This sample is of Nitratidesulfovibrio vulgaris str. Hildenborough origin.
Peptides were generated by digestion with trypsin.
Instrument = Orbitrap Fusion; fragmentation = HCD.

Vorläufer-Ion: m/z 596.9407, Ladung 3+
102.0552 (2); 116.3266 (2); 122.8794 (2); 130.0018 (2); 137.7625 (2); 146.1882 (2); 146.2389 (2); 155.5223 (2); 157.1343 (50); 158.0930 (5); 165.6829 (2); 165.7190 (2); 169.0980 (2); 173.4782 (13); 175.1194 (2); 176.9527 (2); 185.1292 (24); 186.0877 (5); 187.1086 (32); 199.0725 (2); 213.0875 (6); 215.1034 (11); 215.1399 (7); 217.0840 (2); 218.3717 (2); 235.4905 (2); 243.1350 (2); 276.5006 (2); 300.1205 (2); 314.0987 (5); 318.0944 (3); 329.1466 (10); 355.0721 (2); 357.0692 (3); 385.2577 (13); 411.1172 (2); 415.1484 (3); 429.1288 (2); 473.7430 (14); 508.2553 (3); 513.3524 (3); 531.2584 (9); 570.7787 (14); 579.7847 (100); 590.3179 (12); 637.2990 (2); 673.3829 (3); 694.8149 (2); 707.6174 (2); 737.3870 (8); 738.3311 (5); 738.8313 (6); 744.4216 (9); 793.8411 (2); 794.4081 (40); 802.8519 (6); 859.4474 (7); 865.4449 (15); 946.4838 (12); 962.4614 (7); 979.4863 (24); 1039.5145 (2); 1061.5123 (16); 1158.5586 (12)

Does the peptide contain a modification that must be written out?
Yes, deamidation on N8 and carbamidomethylation on C12.

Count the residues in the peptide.
16 amino acid residues.

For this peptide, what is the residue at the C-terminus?
Arginine, R.

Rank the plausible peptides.
ALESDDPN[Deamidated]SDAC[Carbamidomethyl]KPIR
Probability correct: 0.99

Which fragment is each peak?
[(175.1194, "y1"), (385.2577, "y3"), (513.3524, "y4"), (673.3829, "y5"), (744.4216, "y6"), (859.4474, "y7"), (946.4838, "y8"), (473.7430, "y8(2+)"), (1061.5123, "y9"), (531.2584, "y9(2+)"), (1158.5586, "y10"), (579.7847, "y10(2+)"), (637.2990, "y11(2+)"), (694.8149, "y12(2+)"), (738.3311, "y13(2+)"), (802.8519, "y14(2+)"), (185.1292, "b2"), (158.0930, "y1-NH3"), (570.7787, "y10-H2O(2+)"), (793.8411, "y14-H2O(2+)"), (157.1343, "a2"), (199.0725, "int ES-H2O"), (213.0875, "int DP"), (215.1399, "int LE-CO"), (217.0840, "int ES"), (243.1350, "int LE"), (300.1205, "int PN[Deamidated]S"), (318.0944, "int SDD"), (415.1484, "int SDDP"), (102.0552, "immonium E"), (738.8313, "y13(2+) iso1")]

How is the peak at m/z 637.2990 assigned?
The identity of the m/z 637.2990 peak is y11(2+): the last 11 residues (DPNSDACKPIR), charge 2+.